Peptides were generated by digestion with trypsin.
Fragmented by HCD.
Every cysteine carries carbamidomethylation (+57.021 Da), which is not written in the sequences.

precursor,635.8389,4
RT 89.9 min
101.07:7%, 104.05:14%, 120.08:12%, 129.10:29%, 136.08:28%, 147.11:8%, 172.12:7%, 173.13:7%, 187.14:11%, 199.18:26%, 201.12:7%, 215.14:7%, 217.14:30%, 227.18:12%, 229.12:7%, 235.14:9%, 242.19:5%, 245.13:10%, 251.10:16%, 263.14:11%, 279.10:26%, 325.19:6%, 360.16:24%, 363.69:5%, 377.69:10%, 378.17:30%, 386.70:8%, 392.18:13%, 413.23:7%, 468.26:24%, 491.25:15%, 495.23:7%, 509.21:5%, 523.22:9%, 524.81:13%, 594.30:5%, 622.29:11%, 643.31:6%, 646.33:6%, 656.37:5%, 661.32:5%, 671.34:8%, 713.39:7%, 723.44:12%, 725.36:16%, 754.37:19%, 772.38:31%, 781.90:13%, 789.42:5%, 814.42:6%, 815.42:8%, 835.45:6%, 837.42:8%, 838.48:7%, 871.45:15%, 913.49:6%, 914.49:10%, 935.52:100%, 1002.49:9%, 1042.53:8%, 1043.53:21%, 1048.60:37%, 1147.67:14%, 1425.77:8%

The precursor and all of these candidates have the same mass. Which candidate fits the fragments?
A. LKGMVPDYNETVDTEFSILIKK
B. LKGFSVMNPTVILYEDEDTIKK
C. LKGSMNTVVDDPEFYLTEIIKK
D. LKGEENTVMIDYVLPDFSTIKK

Candidate D: LKGEENTVMIDYVLPDFSTIKK. Count the b and y ions that match: 3 for A, 2 for B, 2 for C and 17 for D.

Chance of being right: 99%
Annotation:
147.11 y(1)
723.44 y(6)
838.48 y(7)
935.52 y(8)
468.26 y(8)++
1048.60 y(9)
524.81 y(9)++
1147.67 y(10)
1425.77 y(12)
713.39 y(12)++
835.45 y(14)++
242.19 b(2)
671.34 b(6)
772.38 b(7)
386.70 b(7)++
871.45 b(8)
1002.49 b(9)
129.10 y(1)-H2O
754.37 b(7)-H2O
377.69 b(7)-H2O++
173.13 internal TV-CO
187.14 internal TI-CO
201.12 internal TV
215.14 internal TI
217.14 internal MI-CO
229.12 internal ID
235.14 internal YV-CO
245.13 internal MI
251.10 internal DY-CO
263.14 internal YV
279.10 internal DY
360.16 internal MID
378.17 internal DYV
392.18 internal IDY
491.25 internal IDYV
523.22 internal MIDY
661.32 internal PDFSTI
104.05 imm M
120.08 imm F
136.08 imm Y